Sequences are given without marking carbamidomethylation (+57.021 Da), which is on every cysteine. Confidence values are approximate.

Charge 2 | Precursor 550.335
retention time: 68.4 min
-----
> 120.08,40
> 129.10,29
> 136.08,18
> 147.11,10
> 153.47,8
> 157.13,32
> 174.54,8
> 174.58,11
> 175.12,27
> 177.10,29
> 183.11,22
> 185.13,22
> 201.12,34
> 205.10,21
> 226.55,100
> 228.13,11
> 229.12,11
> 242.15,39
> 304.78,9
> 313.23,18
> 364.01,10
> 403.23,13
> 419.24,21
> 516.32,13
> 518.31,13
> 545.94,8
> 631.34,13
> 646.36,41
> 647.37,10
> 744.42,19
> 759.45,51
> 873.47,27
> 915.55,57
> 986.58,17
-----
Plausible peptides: {"LAGVIQVPFR": "confident"}
Mods: none
Monoisotopic mass: 1098.6550 Da
Cleavages seen: 8 of 9
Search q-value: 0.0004
Order taken from the database: P8-F9
Peaks accounted for:
imm(F) 120.08
a2 157.13
y1 175.12
b2 185.13
internal-QV 228.13
b3 242.15
y3 419.24
y4 518.31
y5 646.36
y6 759.45
y8 915.55
y9 986.58
Probably co-isolated: EVELDLLDR, charge 2, m/z 551.29; its peaks: b2 229.12, y3 403.23, y4 516.32, y5 631.34, y7 873.47

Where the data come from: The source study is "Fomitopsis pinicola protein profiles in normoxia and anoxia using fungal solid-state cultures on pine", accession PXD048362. The sample material stems from Fomitopsis pinicola. Proteolysis: trypsin. Data acquired on Orbitrap Exploris 480.